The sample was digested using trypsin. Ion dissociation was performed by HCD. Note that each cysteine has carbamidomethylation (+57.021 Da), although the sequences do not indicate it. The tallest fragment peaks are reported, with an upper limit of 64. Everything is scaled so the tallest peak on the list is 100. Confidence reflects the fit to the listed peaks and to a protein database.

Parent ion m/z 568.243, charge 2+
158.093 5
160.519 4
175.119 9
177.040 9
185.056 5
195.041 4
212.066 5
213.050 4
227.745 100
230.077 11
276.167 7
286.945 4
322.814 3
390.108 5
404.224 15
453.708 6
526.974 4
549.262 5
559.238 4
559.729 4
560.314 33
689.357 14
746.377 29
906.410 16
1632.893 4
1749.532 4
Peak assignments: y1 +R 175.119 | y2 +T 276.167 | y3 +Q 404.224 | y5 +GV 560.314 | y6 +E 689.357 | y7 +G 746.377 | y8 +C 906.410 | y8++ 453.708 | b2 +DN 230.077 | b3 +C 390.108 | y1-NH3 158.093 | b2-H2O 212.066 | b2-NH3 213.050 | precursor-H2O++ 559.238 | precursor-NH3++ 559.729
Candidate sequences:
1. DNCGEGVQTR	99%
Modified residues: only the fixed ones; Molecular formula: C42H70N16O19S; Monoisotopic mass: 1134.4724 Da; Intensity explained: 54%; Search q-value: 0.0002; Precursor neutral mass: 1134.471 Da